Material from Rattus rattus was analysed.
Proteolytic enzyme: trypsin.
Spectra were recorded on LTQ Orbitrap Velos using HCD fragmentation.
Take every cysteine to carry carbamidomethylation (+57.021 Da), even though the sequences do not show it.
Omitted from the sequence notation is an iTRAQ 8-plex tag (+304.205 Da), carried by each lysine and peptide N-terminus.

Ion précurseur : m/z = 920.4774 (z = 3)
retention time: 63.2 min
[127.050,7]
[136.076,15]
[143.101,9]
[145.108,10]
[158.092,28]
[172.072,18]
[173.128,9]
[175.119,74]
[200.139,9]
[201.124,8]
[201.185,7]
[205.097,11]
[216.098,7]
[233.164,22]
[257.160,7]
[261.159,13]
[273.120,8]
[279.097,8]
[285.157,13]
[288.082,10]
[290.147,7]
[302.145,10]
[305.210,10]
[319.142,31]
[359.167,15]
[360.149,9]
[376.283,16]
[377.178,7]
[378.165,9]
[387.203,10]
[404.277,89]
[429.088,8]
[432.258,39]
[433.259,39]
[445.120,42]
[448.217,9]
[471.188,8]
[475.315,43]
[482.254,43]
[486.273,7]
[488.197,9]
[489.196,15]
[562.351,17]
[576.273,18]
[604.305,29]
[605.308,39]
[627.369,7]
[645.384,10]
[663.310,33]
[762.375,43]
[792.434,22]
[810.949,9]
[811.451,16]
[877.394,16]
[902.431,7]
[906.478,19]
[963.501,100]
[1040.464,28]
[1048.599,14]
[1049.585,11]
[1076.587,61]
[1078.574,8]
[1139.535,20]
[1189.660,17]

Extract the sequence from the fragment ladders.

The precursor appears at m/z 920.4774 with charge 3+; its neutral mass is 2758.410 Da.

y ions in order from the C-terminus, measured from water plus a proton (19.018):
y1 175.119: +156.101 = R
y2 290.147: +115.028 = D
y3 377.178: +87.031 = S
y4 448.217: +71.039 = A
y 576.273: +128.056 = a gap that fits Q, or A + G (order open)
y 663.310: +87.037 = S
y 762.375: +99.065 = V
y 877.394: +115.019 = D
y 1040.464: +163.070 = Y
y 1139.535: +99.071 = V
From the end of the y ladder to the whole peptide (MH+): 1619.88 = unidentified residues

b series, N-terminal residue first, counted from a proton (1.007):
b1 404.277: +403.270 = V with the terminal +304.21
b2 475.315: +71.038 = A
b3 562.351: +87.036 = S
b5 792.434: +230.083 = a gap that fits E + T (order open)
b6 906.478: +114.044 = N
b7 963.501: +57.023 = G
b8 1076.587: +113.086 = L/I
b9 1189.660: +113.073 = L/I

Given the precursor mass, the b ion at 1189.660 and the y ion at 1139.535 break bonds that are 431.23 apart: unidentified residues

Putting the steps together: VAS[230.083]NGLL[431.23]VYDVS[128.056]ASDR. This is not a full sequence. Any L could be I.

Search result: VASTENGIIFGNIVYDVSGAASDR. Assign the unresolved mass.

230.083: TE, 230.090 by calculation
431.23: FGNI, 431.217 by calculation
128.056: GA, 128.059 by calculation
Whole peptide: calculated 2758.408 Da, measured 2758.410.

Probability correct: 0.99
Fragment ions: 175.12 [y1] | 290.15 [y2] | 377.18 [y3] | 448.22 [y4] | 576.27 [y6] | 663.31 [y7] | 762.38 [y8] | 877.39 [y9] | 1040.46 [y10] | 1139.54 [y11] | 404.28 [b1] | 475.32 [b2] | 562.35 [b3] | 792.43 [b5] | 906.48 [b6] | 963.50 [b7] | 1076.59 [b8] | 1189.66 [b9] | 158.09 [y1-NH3] | 273.12 [y2-NH3] | 359.17 [y3-H2O] | 360.15 [y3-NH3] | 216.10 [y4-NH3++] | 645.38 [b4-H2O] | 376.28 [a1] | 1048.60 [a8] | 172.07 [int. NG] | 205.10 [int. FG] | 233.16 [int. IF-CO] | 261.16 [int. IF] | 279.10 [int. YD] | 285.16 [int. NGI] | 319.14 [int. FGN] | 378.17 [int. VYD] | 136.08 [imm Y] | 305.21 [tag ion] | 1049.59 [a8 13C]